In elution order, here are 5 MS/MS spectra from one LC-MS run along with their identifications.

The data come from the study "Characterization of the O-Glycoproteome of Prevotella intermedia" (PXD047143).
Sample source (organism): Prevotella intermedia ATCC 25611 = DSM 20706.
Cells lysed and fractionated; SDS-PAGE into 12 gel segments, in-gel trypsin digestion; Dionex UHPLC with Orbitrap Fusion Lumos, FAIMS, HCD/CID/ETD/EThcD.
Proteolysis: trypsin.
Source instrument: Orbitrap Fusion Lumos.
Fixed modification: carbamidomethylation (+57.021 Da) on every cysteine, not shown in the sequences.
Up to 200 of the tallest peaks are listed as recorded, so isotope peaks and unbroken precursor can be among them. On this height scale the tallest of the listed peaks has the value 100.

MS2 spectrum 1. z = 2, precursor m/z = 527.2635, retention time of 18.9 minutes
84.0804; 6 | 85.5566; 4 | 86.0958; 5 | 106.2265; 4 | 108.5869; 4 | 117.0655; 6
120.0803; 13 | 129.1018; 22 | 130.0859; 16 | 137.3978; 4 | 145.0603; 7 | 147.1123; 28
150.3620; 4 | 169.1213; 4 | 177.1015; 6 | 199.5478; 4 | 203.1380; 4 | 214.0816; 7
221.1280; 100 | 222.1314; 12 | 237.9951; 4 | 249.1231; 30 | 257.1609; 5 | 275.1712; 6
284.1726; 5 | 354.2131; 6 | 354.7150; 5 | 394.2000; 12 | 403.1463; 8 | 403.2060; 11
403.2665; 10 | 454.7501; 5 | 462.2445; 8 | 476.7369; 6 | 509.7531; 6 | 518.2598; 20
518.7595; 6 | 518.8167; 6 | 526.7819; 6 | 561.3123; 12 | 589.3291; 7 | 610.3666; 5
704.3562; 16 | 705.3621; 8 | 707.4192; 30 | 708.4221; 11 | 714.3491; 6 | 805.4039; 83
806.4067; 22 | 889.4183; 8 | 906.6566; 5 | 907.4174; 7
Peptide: TFTDADKQK (prob. 99%)
Molecular formula: C45H72N12O17
Calculated monoisotopic mass: 1052.5138 Da
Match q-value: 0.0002
Neutral mass: 1052.512 Da
Ions assigned: 84.0804 = imm K-NH3, 120.0803 = imm F, 129.1018 = y1-H2O, 130.0859 = y1-NH3, 147.1123 = y1, 221.1280 = a2, 222.1314 = a2 isotope, 249.1231 = b2, 257.1609 = y2-H2O, 275.1712 = y2, 394.2000 = y7-H2O++, 403.1463 = internal TDAD, 403.2060 = y7++, 403.2665 = y3, 476.7369 = y8++, 518.2598 = prec-H2O++, 518.7595 = prec-H2O++ isotope, 589.3291 = y5, 704.3562 = y6, 705.3621 = y6 isotope, 805.4039 = y7, 806.4067 = y7 isotope, 907.4174 = b8

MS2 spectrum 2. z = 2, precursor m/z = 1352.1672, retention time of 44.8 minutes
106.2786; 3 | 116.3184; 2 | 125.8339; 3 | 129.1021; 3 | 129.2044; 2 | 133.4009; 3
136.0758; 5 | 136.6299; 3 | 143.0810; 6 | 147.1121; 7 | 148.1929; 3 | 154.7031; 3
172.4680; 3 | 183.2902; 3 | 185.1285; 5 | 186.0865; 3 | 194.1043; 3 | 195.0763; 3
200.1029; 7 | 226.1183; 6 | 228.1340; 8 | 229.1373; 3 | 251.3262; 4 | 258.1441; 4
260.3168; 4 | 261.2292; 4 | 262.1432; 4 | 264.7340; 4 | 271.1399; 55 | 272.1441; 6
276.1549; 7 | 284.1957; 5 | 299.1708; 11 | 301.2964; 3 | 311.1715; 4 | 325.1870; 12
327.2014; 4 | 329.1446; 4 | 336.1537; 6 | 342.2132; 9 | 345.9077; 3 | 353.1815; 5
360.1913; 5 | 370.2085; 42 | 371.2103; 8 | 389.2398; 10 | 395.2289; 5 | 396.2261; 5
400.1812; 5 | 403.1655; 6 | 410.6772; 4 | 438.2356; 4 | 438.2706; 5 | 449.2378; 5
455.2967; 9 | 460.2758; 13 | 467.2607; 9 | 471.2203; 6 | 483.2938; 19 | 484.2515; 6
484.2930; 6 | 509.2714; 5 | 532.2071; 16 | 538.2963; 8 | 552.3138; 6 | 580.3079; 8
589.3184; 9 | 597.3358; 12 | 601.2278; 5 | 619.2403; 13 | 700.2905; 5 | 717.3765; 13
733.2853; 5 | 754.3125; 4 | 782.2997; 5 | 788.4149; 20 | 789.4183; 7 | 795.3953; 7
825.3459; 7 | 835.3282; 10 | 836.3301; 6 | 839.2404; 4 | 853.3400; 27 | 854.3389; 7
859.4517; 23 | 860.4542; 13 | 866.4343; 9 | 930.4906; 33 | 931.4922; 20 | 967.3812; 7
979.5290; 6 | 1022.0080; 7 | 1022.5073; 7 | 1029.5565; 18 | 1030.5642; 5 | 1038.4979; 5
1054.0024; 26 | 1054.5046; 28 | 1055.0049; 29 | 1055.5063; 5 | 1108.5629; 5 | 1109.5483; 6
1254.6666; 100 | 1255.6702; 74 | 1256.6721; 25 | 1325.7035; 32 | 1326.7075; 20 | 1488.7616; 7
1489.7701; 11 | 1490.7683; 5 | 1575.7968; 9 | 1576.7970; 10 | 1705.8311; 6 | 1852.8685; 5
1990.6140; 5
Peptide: AAQVLNPGTM(+15.99)ESYAPQVAAAQEALEK (prob. 99%)
Molecular formula: C116H187N31O41S
Calculated monoisotopic mass: 2702.3221 Da
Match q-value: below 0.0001
Source protein: Glucose-6-phosphate isomerase (pgi, A0A2G9IE43)
Protein's organism: Prevotella intermedia
Neutral mass: 2702.320 Da
Ions assigned: 129.1021 = y1-H2O, 136.0758 = imm Y, 143.0810 = b2, 147.1121 = y1, 185.1285 = internal AL, 200.1029 = internal AQ, 226.1183 = internal PQ, 228.1340 = internal QV, 229.1373 = internal QV isotope, 258.1441 = y2-H2O, 271.1399 = b3, 272.1441 = b3 isotope, 276.1549 = y2, 299.1708 = internal AQV, 325.1870 = internal LNP, 327.2014 = internal VLN, 329.1446 = internal AQE, 342.2132 = a4, 353.1815 = b4-NH3, 370.2085 = b4, 371.2103 = b4 isotope, 389.2398 = y3, 396.2261 = internal APQV, 400.1812 = internal AAQE, 403.1655 = internal PGTM(+15.99), 455.2967 = a5, 460.2758 = y4, 467.2607 = internal PQVAA, 483.2938 = b5, 484.2930 = b5 isotope, 532.2071 = internal PGTM(+15.99)E, 538.2963 = internal PQVAAA, 580.3079 = b6-NH3, 589.3184 = y5, 597.3358 = b6, 619.2403 = internal PGTM(+15.99)ES, 717.3765 = y6, 788.4149 = y7, 789.4183 = y7 isotope, 859.4517 = y8, 860.4542 = y8 isotope, 930.4906 = y9, 931.4922 = y9 isotope, 1022.0080 = y20-CH4SO++, 1022.5073 = y20-CH4SO++ isotope, 1029.5565 = y10, 1030.5642 = y10 isotope, 1054.0024 = y20++, 1054.5046 = y20++ isotope, 1055.0049 = y20++ 2nd isotope, 1055.5063 = y20++ 3rd isotope, 1254.6666 = y12, 1255.6702 = y12 isotope, 1256.6721 = y12 2nd isotope, 1325.7035 = y13, 1326.7075 = y13 isotope, 1488.7616 = y14, 1489.7701 = y14 isotope, 1490.7683 = y14 2nd isotope, 1575.7968 = y15, 1576.7970 = y15 isotope

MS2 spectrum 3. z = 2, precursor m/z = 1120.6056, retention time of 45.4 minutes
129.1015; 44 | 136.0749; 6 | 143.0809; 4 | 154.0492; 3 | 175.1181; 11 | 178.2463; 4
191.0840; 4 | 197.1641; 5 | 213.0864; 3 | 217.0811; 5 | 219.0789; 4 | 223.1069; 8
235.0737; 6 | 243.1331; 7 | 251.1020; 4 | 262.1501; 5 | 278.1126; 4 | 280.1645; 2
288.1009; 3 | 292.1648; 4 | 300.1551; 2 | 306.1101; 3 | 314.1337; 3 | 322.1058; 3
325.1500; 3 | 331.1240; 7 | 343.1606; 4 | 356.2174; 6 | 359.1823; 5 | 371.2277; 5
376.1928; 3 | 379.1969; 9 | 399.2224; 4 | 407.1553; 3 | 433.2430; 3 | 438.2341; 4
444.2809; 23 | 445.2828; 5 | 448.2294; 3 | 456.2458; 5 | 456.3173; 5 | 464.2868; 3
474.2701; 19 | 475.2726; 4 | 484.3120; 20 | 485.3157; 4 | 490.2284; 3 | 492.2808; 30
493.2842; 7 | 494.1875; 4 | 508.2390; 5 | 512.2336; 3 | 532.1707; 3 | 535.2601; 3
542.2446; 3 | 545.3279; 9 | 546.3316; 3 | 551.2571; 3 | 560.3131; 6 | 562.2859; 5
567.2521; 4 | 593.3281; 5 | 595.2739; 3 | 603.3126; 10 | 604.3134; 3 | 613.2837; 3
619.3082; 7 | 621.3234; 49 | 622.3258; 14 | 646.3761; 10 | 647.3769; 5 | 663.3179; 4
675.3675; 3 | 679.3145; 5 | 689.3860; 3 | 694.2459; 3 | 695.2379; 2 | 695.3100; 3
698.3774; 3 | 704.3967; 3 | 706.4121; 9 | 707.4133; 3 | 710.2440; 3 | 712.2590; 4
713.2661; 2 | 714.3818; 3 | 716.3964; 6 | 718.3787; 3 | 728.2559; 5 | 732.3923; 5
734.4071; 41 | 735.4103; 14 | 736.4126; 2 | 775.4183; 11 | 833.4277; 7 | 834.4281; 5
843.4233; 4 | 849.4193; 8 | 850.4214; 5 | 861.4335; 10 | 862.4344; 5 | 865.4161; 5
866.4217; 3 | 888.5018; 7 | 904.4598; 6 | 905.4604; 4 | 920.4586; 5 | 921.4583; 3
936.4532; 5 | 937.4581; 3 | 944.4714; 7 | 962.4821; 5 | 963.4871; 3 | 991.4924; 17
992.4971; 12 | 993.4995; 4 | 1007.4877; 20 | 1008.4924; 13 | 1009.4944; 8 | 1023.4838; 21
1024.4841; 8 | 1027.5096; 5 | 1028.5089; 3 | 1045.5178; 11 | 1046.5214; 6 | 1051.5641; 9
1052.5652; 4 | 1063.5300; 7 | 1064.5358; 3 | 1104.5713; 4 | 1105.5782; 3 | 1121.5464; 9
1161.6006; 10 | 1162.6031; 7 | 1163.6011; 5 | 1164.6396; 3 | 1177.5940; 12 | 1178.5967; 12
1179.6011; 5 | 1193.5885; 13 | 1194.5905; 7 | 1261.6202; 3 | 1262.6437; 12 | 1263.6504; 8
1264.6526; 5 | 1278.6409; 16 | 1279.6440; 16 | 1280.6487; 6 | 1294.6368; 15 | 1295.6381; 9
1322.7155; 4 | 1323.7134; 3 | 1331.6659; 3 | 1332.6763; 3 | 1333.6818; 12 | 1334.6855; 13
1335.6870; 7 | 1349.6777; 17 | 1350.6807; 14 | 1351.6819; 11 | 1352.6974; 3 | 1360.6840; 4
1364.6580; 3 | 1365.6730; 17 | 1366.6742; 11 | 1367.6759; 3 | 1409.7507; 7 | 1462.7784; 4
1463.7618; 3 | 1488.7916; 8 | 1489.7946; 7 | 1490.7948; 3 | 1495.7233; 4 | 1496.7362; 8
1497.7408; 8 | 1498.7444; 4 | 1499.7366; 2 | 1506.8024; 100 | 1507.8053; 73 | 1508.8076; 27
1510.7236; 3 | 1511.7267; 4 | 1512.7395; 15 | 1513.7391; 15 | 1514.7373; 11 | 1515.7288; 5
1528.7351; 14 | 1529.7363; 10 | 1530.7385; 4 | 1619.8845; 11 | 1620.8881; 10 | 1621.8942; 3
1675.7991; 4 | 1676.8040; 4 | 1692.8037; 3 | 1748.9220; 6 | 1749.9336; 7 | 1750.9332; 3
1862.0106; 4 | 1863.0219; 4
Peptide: SYKLEIPSGTIYLETTPTVK (prob. 99%)
Molecular formula: C103H166N22O33
Calculated monoisotopic mass: 2239.1988 Da
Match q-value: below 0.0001
Neutral mass: 2239.197 Da
Ions assigned: 129.1015 = y1-H2O, 136.0749 = imm Y, 223.1069 = a2, 251.1020 = b2, 300.1551 = internal TTP, 343.1606 = internal PSGT, 356.2174 = internal LEI, 371.2277 = internal KLE, 379.1969 = b3, 399.2224 = internal TPTV, 444.2809 = y4, 445.2828 = y4 isotope, 456.2458 = internal PSGTI, 464.2868 = a4, 474.2701 = b4-H2O, 475.2726 = b4-H2O isotope, 484.3120 = internal KLEI, 485.3157 = internal KLEI isotope, 492.2808 = b4, 493.2842 = b4 isotope, 545.3279 = y5, 546.3316 = y5 isotope, 593.3281 = a5, 603.3126 = b5-H2O, 604.3134 = b5-H2O isotope, 619.3082 = internal PSGTIY, 621.3234 = b5, 622.3258 = b5 isotope, 646.3761 = y6, 647.3769 = y6 isotope, 706.4121 = a6, 707.4133 = a6 isotope, 716.3964 = b6-H2O, 734.4071 = b6, 735.4103 = b6 isotope, 736.4126 = b6 2nd isotope, 775.4183 = y7, 888.5018 = y8, 1051.5641 = y9, 1052.5652 = y9 isotope, 1164.6396 = y10, 1322.7155 = y12, 1323.7134 = y12 isotope, 1334.6855 = b12-H2O, 1335.6870 = b12-H2O isotope, 1409.7507 = y13, 1488.7916 = y14-H2O, 1489.7946 = y14-H2O isotope, 1490.7948 = y14-H2O 2nd isotope, 1506.8024 = y14, 1507.8053 = y14 isotope, 1508.8076 = y14 2nd isotope, 1619.8845 = y15, 1620.8881 = y15 isotope, 1621.8942 = y15 2nd isotope, 1748.9220 = y16, 1749.9336 = y16 isotope, 1750.9332 = y16 2nd isotope, 1862.0106 = y17, 1863.0219 = y17 isotope

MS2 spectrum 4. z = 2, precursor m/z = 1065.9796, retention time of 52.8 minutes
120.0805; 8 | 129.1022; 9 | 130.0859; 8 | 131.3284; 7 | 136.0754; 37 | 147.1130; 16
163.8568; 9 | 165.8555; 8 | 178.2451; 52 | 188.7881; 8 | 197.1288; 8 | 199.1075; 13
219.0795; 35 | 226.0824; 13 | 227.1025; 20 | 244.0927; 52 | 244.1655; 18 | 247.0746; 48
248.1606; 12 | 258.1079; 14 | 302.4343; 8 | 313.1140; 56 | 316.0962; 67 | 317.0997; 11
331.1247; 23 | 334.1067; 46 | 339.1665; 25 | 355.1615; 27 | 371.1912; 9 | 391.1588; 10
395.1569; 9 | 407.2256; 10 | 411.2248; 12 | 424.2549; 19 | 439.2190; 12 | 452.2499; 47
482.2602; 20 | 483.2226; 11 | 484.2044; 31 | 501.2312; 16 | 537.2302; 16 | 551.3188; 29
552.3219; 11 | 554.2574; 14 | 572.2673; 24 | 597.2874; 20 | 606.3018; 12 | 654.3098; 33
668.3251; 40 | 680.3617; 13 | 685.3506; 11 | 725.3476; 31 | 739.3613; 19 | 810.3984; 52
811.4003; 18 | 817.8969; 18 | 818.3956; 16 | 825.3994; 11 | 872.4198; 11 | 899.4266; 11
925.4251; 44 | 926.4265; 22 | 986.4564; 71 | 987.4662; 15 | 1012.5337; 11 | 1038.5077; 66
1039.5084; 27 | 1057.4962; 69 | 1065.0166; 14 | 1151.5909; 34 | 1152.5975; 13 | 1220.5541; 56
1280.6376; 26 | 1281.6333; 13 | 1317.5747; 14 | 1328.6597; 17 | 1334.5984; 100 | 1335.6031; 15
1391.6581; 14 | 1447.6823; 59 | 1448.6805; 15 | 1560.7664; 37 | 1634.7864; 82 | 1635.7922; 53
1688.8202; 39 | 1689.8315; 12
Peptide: DMSYPEQEILDAATQEYK (prob. 99%)
Molecular formula: C92H139N21O35S
Calculated monoisotopic mass: 2129.9463 Da
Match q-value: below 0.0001
Source protein: Cell division protein FtsA (ftsA, A0A2M8TW97)
Protein's organism: Prevotella intermedia
Neutral mass: 2129.945 Da
Ions assigned: 129.1022 = y1-H2O, 130.0859 = y1-NH3, 136.0754 = imm Y, 147.1130 = y1, 219.0795 = a2, 247.0746 = b2, 258.1079 = internal DAA, 316.0962 = b3-H2O, 317.0997 = b3-H2O isotope, 334.1067 = b3, 355.1615 = internal PEQ, 371.1912 = internal QEI, 439.2190 = y3, 484.2044 = internal PEQE, 668.3251 = y5, 739.3613 = y6, 810.3984 = y7, 811.4003 = y7 isotope, 817.8969 = y14++, 818.3956 = y14++ isotope, 899.4266 = y15++, 925.4251 = y8, 926.4265 = y8 isotope, 1038.5077 = y9, 1039.5084 = y9 isotope, 1151.5909 = y10, 1152.5975 = y10 isotope, 1280.6376 = y11, 1281.6333 = y11 isotope, 1391.6581 = y12-NH3, 1634.7864 = y14, 1635.7922 = y14 isotope
Likely also present: NESLGALINYAGGFAGDAYTK, 2+, precursor 1066.52. Ions: 244.0927 = b2, 248.1606 = y2, 331.1247 = b3, 411.2248 = y3, 482.2602 = y4, 501.2312 = b5, 572.2673 = b6, 597.2874 = y5, 654.3098 = y6, 685.3506 = b7, 725.3476 = y7, 872.4198 = y8, 986.4564 = y10, 1057.4962 = y11, 1220.5541 = y12, 1334.5984 = y13, 1447.6823 = y14, 1560.7664 = y15, 1688.8202 = y17

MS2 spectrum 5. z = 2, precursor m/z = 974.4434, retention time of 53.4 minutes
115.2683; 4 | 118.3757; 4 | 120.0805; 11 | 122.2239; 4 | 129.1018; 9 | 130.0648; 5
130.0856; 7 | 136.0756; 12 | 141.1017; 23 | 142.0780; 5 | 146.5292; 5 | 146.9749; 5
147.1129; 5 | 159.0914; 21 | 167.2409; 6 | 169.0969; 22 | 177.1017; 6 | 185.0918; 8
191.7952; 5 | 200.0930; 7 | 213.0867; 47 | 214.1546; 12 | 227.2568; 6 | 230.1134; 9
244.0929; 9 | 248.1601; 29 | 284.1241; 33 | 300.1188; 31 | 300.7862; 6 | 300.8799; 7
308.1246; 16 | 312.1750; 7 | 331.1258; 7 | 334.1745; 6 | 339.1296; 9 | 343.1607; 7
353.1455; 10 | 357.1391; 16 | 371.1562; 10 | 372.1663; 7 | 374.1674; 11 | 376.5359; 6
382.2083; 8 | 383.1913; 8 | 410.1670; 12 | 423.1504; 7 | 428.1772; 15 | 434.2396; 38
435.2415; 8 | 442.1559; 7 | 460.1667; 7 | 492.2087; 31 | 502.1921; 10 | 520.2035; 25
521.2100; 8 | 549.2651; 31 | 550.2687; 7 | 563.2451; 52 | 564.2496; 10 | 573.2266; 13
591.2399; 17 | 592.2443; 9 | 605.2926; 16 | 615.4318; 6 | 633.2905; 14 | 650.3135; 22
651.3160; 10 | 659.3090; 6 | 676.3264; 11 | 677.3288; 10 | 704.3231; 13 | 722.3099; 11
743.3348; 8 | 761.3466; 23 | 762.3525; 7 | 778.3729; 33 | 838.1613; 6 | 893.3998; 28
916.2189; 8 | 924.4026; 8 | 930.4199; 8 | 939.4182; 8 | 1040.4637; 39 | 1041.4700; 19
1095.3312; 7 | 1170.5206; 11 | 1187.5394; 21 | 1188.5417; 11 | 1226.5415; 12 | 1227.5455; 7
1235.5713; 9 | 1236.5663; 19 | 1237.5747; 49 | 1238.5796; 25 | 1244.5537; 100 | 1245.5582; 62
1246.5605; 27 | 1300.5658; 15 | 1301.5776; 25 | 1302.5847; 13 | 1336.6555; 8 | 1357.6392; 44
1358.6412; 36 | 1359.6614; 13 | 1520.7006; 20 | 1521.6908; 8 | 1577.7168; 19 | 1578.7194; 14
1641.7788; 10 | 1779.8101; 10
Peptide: APDSGYLGFFDQTDWTK (prob. 99%)
Molecular formula: C90H122N20O29
Calculated monoisotopic mass: 1946.8687 Da
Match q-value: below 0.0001
Neutral mass: 1946.872 Da
Ions assigned: 120.0805 = imm F, 129.1018 = y1-H2O, 130.0856 = y1-NH3, 136.0756 = imm Y, 141.1017 = a2, 147.1129 = y1, 159.0914 = imm W, 169.0969 = b2, 185.0918 = internal PD-CO, 213.0867 = internal PD, 230.1134 = internal QT, 244.0929 = internal DQ, 248.1601 = y2, 284.1241 = b3, 300.1188 = internal PDS, 308.1246 = internal SGY, 334.1745 = internal GYL, 343.1607 = a4, 353.1455 = b4-H2O, 357.1391 = internal PDSG, 371.1562 = b4, 410.1670 = b5-H2O, 423.1504 = internal DSGY, 428.1772 = b5, 434.2396 = y3, 435.2415 = y3 isotope, 460.1667 = internal DQTD, 492.2087 = internal FDQT, 520.2035 = internal PDSGY, 521.2100 = internal PDSGY isotope, 549.2651 = y4, 550.2687 = y4 isotope, 563.2451 = a6, 564.2496 = a6 isotope, 573.2266 = b6-H2O, 591.2399 = b6, 592.2443 = b6 isotope, 633.2905 = y5-NH3, 650.3135 = y5, 651.3160 = y5 isotope, 676.3264 = a7, 677.3288 = a7 isotope, 704.3231 = b7, 743.3348 = b8-H2O, 761.3466 = b8, 762.3525 = b8 isotope, 778.3729 = y6, 893.3998 = y7, 1040.4637 = y8, 1041.4700 = y8 isotope, 1187.5394 = y9, 1188.5417 = y9 isotope, 1226.5415 = y10-H2O, 1227.5455 = y10-H2O isotope, 1244.5537 = y10, 1245.5582 = y10 isotope, 1246.5605 = y10 2nd isotope, 1357.6392 = y11, 1358.6412 = y11 isotope, 1520.7006 = y12, 1521.6908 = y12 isotope, 1577.7168 = y13, 1578.7194 = y13 isotope